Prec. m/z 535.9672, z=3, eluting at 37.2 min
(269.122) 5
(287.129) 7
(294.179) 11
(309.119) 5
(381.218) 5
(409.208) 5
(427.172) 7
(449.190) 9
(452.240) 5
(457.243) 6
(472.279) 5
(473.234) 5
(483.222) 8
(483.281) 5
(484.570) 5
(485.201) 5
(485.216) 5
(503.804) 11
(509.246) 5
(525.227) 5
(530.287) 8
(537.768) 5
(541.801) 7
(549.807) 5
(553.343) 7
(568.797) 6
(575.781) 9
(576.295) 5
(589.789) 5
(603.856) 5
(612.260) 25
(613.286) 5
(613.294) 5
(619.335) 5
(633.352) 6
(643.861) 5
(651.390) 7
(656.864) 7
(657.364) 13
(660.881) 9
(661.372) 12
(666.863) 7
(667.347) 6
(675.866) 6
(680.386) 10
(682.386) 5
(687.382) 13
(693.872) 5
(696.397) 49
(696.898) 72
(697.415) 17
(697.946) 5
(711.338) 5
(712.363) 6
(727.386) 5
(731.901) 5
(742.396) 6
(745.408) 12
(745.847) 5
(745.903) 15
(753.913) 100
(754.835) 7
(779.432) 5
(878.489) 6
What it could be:
1. VDANTVKVELKDFK, probability 99%
Formula: C72H120N18O23 | Intensity explained: 54% | Backbone bonds with an ion: 10 of 13 | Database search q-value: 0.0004 | Protein match: Calycin-like domain-containing protein (CE91St7_02860, A0A076IZW6) | Residues: 62-75 | Taxon: Phocaeicola dorei | Stretches of unproven order: E9-K11, F13-K14
Peak labels: [(753.913, "y(13)(2+)"), (696.898, "y(12)(2+) iso1"), (696.397, "y(12)(2+)"), (745.903, "y(13)-NH3(2+) iso1"), (687.382, "y(12)-H2O(2+)"), (745.408, "y(13)-NH3(2+)"), (294.179, "y(2)"), (503.804, "y(8)(2+)"), (660.881, "y(11)(2+)"), (483.222, "b(5)-H2O"), (530.287, "p-NH3(3+)"), (656.864, "b(12)(2+)"), (553.343, "y(9)(2+)"), (633.352, "y(5)-NH3"), (878.489, "y(7)"), (603.856, "y(10)(2+)"), (381.218, "y(6)-H2O(2+)"), (409.208, "y(3)"), (779.432, "y(6)")]

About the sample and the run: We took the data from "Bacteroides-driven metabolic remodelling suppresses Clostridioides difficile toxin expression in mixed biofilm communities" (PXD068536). Source organism: Phocaeicola dorei CL02T00C15. The study asks how Bacteroides species change Clostridioides difficile toxin expression in mixed biofilms. Proteomics compares Phocaeicola (Bacteroides) dorei biofilms grown alone with biofilms co-cultured with C. difficile, three biological replicates each. The sample: strain: CL02T00C15; medium: SAB+ broth. The peptides come from proteins digested with trypsin. MS/MS acquired on timsTOF Pro.